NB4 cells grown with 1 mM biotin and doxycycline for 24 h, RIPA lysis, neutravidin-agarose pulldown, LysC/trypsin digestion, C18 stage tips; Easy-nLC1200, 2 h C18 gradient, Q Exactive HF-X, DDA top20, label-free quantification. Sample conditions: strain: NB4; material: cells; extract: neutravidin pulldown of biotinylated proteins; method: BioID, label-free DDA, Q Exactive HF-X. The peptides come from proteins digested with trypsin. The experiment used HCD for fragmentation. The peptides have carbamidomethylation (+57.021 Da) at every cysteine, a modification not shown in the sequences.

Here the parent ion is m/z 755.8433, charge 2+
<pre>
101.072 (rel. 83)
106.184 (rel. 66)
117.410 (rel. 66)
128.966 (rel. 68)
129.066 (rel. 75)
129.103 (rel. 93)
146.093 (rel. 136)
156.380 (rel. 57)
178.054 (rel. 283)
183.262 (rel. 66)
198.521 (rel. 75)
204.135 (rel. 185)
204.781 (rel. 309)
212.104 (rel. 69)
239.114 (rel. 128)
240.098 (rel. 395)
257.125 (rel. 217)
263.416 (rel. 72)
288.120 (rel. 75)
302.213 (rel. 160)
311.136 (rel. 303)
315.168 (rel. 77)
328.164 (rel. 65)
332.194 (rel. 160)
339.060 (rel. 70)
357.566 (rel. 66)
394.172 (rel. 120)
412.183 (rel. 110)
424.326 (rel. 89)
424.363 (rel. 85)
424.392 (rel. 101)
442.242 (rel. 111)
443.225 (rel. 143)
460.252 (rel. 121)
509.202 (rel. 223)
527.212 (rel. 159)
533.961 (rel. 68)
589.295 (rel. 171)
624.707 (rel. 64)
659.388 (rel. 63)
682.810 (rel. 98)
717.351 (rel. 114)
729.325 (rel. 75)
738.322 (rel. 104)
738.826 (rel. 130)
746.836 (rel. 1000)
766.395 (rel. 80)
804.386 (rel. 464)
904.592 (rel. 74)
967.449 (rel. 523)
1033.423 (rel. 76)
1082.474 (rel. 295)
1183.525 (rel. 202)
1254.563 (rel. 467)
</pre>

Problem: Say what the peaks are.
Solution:
| m/z | ion |
|---|---|
| 204.14 | y2+ |
| 332.19 | y3+ |
| 460.25 | y4+ |
| 589.30 | y5+ |
| 717.35 | y6+ |
| 804.39 | y7+ |
| 967.45 | y8+ |
| 1082.47 | y9+ |
| 1183.53 | y10+ |
| 1254.56 | y11+ |
| 257.13 | b2+ |
| 328.16 | b3+ |
| 129.10 | y1-H2O+ |
| 315.17 | y3-NH3+ |
| 442.24 | y4-H2O+ |
| 443.23 | y4-NH3+ |
| 682.81 | y12-H2O++ |
| 239.11 | b2-H2O+ |
| 240.10 | b2-NH3+ |
| 311.14 | b3-NH3+ |
| 412.18 | b4-NH3+ |
| 527.21 | b5-NH3+ |
| 1033.42 | b9-H2O+ |
| 101.07 | a1+ |
| 746.84 | parent-H2O++ |
| 288.12 | int(ATD) |

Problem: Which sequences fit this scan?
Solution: {"QQATDYSQEQQGK": "99%"}

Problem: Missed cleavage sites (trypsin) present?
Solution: None were missed.

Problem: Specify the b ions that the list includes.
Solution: b2 and b3.

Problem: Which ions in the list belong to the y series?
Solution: y2, y3, y4, y5, y6, y7, y8, y9, y10 and y11.